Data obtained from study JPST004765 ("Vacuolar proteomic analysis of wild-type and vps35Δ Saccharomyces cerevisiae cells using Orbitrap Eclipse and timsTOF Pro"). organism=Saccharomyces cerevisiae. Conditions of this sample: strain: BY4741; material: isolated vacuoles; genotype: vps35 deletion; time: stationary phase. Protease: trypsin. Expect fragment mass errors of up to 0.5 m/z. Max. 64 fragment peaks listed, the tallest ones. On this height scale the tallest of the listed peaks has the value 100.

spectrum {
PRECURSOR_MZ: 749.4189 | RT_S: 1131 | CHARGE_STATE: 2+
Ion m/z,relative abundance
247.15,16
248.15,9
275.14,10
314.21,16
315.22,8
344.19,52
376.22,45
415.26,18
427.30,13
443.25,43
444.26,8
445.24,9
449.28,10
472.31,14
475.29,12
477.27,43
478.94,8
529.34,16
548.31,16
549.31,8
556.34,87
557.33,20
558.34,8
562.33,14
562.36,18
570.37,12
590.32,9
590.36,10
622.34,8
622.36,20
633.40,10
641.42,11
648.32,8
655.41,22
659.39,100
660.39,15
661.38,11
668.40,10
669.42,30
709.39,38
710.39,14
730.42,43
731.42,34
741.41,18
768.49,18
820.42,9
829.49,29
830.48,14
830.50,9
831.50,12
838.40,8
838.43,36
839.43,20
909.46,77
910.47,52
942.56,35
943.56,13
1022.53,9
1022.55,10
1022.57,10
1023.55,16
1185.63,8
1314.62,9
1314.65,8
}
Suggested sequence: DLDVILVAPK[Carboxymethyl]GSGR
Assignment confidence: 0.75
Measured neutral mass: 1496.823 Da
Explained peaks: 376.22 -> y4, 562.36 -> y5, 659.39 -> y6, 730.42 -> y7, 829.49 -> y8, 942.56 -> y9, 344.19 -> b3, 443.25 -> b4, 556.34 -> b5, 669.42 -> b6, 768.49 -> b7, 590.36 -> b11^2, 641.42 -> a6, 415.26 -> a4 or y8^2, 444.26 -> b4 iso1, 557.33 -> b5 iso1, 660.39 -> y6 iso1, 830.48 -> y8 iso1, 943.56 -> y9 iso1